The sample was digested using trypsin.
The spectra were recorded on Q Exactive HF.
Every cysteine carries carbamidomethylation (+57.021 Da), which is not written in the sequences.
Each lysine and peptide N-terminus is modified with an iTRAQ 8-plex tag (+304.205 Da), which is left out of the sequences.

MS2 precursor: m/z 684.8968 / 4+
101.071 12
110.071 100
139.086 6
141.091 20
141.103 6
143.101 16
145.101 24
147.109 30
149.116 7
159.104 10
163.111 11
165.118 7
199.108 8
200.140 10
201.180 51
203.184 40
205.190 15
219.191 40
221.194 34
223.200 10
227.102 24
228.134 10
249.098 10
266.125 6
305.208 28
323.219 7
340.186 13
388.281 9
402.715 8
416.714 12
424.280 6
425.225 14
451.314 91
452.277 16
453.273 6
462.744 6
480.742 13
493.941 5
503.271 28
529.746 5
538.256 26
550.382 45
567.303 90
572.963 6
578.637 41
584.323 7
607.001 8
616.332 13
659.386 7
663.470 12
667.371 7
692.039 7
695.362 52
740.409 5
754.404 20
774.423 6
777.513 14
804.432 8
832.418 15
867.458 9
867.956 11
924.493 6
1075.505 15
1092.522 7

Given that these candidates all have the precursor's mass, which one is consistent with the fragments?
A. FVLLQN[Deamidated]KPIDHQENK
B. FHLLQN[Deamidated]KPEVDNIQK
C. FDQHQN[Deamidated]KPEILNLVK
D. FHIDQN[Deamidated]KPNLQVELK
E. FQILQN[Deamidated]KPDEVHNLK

Answer: C, FDQHQN[Deamidated]KPEILNLVK. A count of matched b and y ions gives 3 for A, 2 for B, 18 for C, 2 for D and 2 for E.

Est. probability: 0.99
Ions assigned: 101.07 is imm. Q, 110.07 is imm. H, 199.11 is PE-28 internal, 200.14 is LN-28 internal, 227.10 is PE internal, 228.13 is LN internal, 266.13 is QH internal, 305.21 is whole tag, 340.19 is PEI internal, 416.71 is b4^2, 424.28 is a1, 451.31 is y1, 452.28 is b1, 480.74 is b5^2, 503.27 is b7^3, 529.75 is b6-17^2, 538.26 is b6^2, 550.38 is y2, 567.30 is b2, 578.64 is b9^3, 616.33 is b10^3, 663.47 is y3, 667.37 is a3, 692.04 is b12^3, 695.36 is b3, 754.40 is b7^2, 774.42 is N[Deamidated]KPE internal, 777.51 is y4, 832.42 is b4, 867.46 is b9^2, 867.96 is b9^2+i, 1075.51 is b6